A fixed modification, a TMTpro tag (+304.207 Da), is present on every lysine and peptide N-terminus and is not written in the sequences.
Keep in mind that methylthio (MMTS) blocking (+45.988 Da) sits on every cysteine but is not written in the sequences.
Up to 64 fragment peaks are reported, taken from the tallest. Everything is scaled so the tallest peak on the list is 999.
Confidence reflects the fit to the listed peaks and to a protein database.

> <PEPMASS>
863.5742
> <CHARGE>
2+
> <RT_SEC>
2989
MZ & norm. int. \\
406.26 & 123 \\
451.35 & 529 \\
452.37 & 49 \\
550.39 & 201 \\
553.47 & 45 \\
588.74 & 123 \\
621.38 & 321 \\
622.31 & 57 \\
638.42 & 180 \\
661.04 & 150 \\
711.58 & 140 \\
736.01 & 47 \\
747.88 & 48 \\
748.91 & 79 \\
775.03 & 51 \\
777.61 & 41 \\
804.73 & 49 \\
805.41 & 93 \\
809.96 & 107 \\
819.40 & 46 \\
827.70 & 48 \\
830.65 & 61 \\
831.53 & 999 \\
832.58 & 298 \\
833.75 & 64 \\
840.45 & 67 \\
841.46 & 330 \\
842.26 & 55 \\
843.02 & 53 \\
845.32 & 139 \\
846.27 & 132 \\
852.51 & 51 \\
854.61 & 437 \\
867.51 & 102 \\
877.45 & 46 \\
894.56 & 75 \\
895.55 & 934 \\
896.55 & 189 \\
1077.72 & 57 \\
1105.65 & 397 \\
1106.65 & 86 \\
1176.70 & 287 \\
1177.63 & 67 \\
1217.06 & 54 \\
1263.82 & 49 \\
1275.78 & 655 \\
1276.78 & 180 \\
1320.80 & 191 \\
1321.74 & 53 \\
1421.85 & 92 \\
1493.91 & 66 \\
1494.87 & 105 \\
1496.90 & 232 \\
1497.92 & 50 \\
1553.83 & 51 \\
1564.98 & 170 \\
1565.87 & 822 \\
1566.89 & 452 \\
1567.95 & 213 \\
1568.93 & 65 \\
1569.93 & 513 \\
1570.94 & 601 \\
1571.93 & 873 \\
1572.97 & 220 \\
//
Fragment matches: {"y1+ +K": 451.35, "y2+ +V": 550.39, "y3+ +A": 621.38, "y5+ +PI": 831.53, "y6+ +K": 1263.82, "y7+ +G": 1320.80, "y7++": 661.04, "b1+ +T": 406.26, "b3+ +GK": 895.55, "b5+ +PI": 1105.65, "b5++": 553.47, "b6+ +A": 1176.70, "b7+ +V": 1275.78, "b7++": 638.42, "b3-H2O+": 877.45, "a3+": 867.51, "a5+": 1077.72, "prec-H2O++": 854.61, "y1+ 13C": 452.37, "y3+ 13C": 622.31, "y5+ 13C": 832.58, "b3+ 13C": 896.55, "b5+ 13C": 1106.65, "b6+ 13C": 1177.63, "b7+ 13C": 1276.78, "y7+ 13C": 1321.74}
Candidate: TGKPIAVK (prob. 99%)
Elemental formula: C61[13C]21H143N13[15N]6O19 | Calculated monoisotopic mass: 1725.1334 Da | Error: +0.2 ppm | Bond coverage: 6 of 7 | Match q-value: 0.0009 | Protein: Cold shock domain-containing protein E1 (CSDE1, O75534) | Species: Homo sapiens | Residues the ladder does not order: P4-I5

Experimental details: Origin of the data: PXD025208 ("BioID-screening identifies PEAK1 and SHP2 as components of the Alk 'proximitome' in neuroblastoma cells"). Sample from Homo sapiens. The sample: strain: neuroblastoma cell line expressing inducible ALK-BirA*; material: cells; extract: streptavidin pull-down of biotinylated proteins. Enzyme used for proteolysis: trypsin. The instrument in this experiment was Orbitrap Fusion Lumos; ions were fragmented by CID. Fragment masses are of low resolution, good to about 0.5 m/z.